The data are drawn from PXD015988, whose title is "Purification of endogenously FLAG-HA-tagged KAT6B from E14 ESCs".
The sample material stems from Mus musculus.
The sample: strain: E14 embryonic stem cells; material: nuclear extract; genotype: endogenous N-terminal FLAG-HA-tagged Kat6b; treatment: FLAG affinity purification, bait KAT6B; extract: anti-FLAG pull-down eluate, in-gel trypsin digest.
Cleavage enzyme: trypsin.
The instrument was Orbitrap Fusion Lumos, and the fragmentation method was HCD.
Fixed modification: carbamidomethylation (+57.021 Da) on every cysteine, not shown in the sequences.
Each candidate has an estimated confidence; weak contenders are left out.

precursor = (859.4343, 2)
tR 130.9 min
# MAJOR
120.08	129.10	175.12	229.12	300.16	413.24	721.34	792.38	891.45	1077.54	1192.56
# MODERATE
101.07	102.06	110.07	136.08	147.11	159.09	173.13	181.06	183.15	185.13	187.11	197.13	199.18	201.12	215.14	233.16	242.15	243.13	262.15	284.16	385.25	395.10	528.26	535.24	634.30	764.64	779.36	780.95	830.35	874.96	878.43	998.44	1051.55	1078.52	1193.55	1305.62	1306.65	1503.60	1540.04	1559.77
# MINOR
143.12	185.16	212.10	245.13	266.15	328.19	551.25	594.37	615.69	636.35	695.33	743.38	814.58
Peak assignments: 175.12 is y1, 535.24 is y5, 721.34 is y7, 792.38 is y8, 891.45 is y9, 1077.54 is y10, 1192.56 is y11, 1305.62 is y12, 229.12 is b2, 300.16 is b3, 413.24 is b4, 201.12 is a2, 385.25 is a4, 185.13 is int AL, 187.11 is int SV, 102.06 is imm(E), 159.09 is imm(W)
Candidates:
1. IDALLDWVASVGSSER, 90%
Modified residues: none | Theoretical neutral mass: 1716.8683 Da | Error: -8.3 ppm | Backbone bonds with an ion: 10 of 15 | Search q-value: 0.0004 | Protein: Actin cross-linking family 7 (Macf1, B1ARU4) | Location: 3712-3727 | Organism: Mus musculus | Neutral mass: 1716.854 Da | Residues whose order the peaks leave open: I1-D2, S10-V11, G12-E15